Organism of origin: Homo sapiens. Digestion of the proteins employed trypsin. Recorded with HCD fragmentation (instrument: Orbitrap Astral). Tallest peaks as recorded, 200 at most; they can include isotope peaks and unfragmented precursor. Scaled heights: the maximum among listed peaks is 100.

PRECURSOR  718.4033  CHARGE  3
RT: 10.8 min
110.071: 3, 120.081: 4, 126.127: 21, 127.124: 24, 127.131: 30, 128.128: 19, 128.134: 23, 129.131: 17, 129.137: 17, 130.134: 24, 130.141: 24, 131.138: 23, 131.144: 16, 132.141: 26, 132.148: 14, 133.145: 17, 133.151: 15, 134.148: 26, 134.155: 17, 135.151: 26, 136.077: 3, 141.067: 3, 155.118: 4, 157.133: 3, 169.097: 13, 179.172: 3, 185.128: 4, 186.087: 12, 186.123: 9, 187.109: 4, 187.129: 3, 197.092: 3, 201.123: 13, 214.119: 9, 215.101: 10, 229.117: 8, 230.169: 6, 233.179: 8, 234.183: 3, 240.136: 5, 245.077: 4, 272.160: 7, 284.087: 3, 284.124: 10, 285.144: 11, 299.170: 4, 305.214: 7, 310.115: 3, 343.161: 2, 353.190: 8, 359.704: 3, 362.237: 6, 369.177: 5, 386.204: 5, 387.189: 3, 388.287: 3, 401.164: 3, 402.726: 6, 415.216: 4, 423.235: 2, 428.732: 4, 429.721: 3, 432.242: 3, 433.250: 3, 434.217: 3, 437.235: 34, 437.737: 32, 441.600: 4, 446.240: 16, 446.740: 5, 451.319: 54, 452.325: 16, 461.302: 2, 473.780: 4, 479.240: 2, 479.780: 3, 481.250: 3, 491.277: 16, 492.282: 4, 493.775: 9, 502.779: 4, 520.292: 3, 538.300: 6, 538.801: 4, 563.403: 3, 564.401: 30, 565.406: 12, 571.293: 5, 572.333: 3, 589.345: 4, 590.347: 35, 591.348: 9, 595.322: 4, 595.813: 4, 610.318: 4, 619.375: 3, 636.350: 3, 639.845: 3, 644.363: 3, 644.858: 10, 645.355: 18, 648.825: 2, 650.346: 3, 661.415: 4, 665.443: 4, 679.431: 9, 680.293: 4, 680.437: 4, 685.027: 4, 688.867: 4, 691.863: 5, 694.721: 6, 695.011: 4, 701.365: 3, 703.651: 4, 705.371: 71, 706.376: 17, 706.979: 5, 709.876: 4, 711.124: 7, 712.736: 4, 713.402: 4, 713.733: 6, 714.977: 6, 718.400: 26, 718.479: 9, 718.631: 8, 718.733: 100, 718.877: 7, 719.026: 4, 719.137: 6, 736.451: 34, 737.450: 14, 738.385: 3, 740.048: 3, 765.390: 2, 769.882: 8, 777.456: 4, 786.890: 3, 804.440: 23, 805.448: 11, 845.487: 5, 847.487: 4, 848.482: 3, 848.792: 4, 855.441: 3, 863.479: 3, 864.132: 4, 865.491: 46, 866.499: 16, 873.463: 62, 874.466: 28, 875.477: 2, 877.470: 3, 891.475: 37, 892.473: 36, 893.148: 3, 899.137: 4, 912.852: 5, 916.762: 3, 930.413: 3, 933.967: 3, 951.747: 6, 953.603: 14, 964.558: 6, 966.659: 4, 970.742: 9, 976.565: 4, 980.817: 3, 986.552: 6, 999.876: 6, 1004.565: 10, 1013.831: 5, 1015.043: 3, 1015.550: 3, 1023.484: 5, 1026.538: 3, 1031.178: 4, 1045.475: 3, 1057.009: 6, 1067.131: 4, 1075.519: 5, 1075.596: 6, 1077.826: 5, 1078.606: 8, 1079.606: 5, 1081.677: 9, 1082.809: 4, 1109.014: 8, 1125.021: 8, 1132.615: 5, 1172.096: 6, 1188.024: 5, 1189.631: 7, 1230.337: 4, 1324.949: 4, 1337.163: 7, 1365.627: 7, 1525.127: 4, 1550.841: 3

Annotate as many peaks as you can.
126.127 (tag reporter), 127.124 (tag reporter), 127.131 (tag reporter), 128.128 (tag reporter), 128.134 (tag reporter), 129.131 (tag reporter), 129.137 (tag reporter), 130.134 (tag reporter), 130.141 (tag reporter), 131.138 (tag reporter), 131.144 (tag reporter), 132.141 (tag reporter), 132.148 (tag reporter), 133.145 (tag reporter), 133.151 (tag reporter), 134.148 (tag reporter), 134.155 (tag reporter), 135.151 (tag reporter), 157.133 (internal LA-CO), 169.097 (internal VS-H2O), 185.128 (internal LA), 186.087 (internal AN), 186.123 (internal NV-CO), 187.109 (internal VS), 201.123 (internal SL), 214.119 (internal NV), 215.101 (internal VD), 229.117 (internal EV), 272.160 (internal SLA), 299.170 (internal LAN), 305.214 (tag ion), 343.161 (internal NVE), 362.237 (b1), 386.204 (internal SLAN), 401.164 (internal VEGD), 415.216 (internal DVSL), 433.250 (y5^2), 451.319 (y1), 452.325 (y1 isotope), 473.780 (y6-H2O^2), 491.277 (b2), 492.282 (b2 isotope), 564.401 (y2), 565.406 (y2 isotope), 572.333 (b3-H2O), 590.347 (b3), 591.348 (b3 isotope), 661.415 (y3-H2O), 679.431 (y3), 680.437 (y3 isotope), 705.371 (b4), 706.376 (b4 isotope), 712.736 (p-NH3^3), 718.400 (p^3), 736.451 (y4), 737.450 (y4 isotope), 804.440 (b5), 805.448 (b5 isotope), 847.487 (y5-H2O), 848.482 (y5-H2O isotope), 863.479 (a6), 865.491 (y5), 866.499 (y5 isotope), 873.463 (b6-H2O), 874.466 (b6-H2O isotope), 875.477 (b6-H2O 2nd isotope), 891.475 (b6), 892.473 (b6 isotope), 964.558 (y6), 976.565 (a7), 986.552 (b7-H2O), 1004.565 (b7), 1075.596 (b8), 1078.606 (y7), 1079.606 (y7 isotope), 1132.615 (y8-NH3), 1189.631 (b9)

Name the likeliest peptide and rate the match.
1) (tmtpro)-GEVDVSLANVEGDLK(tmtpro) (confidence 0.99)

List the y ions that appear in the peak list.
y1, y2, y3, y4, y5, y6 and y7.

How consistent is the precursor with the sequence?
Error +0.4 ppm vs. calculated m/z 718.4030.

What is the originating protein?
Neuroblast differentiation-associated protein AHNAK (AHNAK, Q09666), residues 3235 to 3249.

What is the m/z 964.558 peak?
Assignment for m/z 964.558: y6, i.e. the last 6 residues (VEGDLK), charge 1+.